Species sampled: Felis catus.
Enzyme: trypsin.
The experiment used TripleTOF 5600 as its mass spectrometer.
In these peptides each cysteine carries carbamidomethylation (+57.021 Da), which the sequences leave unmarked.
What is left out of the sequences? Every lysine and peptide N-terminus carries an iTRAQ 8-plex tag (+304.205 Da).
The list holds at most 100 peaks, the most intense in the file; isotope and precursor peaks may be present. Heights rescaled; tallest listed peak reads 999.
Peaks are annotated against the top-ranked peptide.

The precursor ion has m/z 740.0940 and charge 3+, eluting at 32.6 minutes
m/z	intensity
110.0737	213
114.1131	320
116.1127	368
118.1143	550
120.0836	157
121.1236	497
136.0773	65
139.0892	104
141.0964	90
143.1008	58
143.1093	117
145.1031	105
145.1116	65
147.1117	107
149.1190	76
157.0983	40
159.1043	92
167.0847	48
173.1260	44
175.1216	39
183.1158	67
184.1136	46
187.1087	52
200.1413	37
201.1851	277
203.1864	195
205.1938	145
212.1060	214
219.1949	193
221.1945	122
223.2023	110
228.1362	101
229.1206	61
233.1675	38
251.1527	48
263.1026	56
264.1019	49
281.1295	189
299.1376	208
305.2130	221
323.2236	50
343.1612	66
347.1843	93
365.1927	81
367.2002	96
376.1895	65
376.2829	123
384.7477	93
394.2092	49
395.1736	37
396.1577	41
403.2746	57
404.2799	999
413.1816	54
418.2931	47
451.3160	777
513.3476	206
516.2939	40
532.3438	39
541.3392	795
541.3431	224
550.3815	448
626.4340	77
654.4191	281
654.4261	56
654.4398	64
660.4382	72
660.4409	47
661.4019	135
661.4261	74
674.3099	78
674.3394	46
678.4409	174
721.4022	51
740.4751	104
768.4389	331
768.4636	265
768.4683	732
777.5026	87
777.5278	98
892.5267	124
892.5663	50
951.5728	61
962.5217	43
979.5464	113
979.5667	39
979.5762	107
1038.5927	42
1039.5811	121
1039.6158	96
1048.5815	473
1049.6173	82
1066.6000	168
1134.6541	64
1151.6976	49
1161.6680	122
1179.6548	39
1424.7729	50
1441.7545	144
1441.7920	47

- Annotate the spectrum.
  {"110.0737": "imm(H)", "114.1131": "reporter", "116.1127": "reporter", "118.1143": "reporter", "228.1362": "internal IN", "263.1026": "internal FD", "305.2130": "intact tag", "343.1612": "internal DVQ", "365.1927": "internal HIN", "376.2829": "a1", "404.2799": "b1", "451.3160": "y1", "513.3476": "a2", "541.3392": "b2", "550.3815": "y2", "626.4340": "a3", "654.4261": "b3", "660.4382": "y3-H2O", "661.4261": "y3-NH3", "674.3099": "internal PNSLFD", "678.4409": "y3", "721.4022": "b10++", "740.4751": "a4", "768.4683": "b4", "777.5026": "y4", "892.5267": "y5", "951.5728": "a6", "962.5217": "b6-NH3", "979.5667": "b6", "1038.5927": "a7", "1039.6158": "y6", "1048.5815": "b7-H2O", "1066.6000": "b7", "1161.6680": "b8-H2O", "1179.6548": "b8", "1424.7729": "b10-NH3", "1441.7920": "b10"}

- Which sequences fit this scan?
  * VHINPNSLFDVQVK 99%

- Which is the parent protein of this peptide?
  Glycogen phosphorylase, muscle form (PYGM, P00489, Oryctolagus cuniculus), residues 556 to 569; it is shared, with other genes numbering 1.

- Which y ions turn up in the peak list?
  y1, y2, y3, y4, y5 and y6.

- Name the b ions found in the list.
  b1, b2, b3, b4, b6, b7, b8 and b10.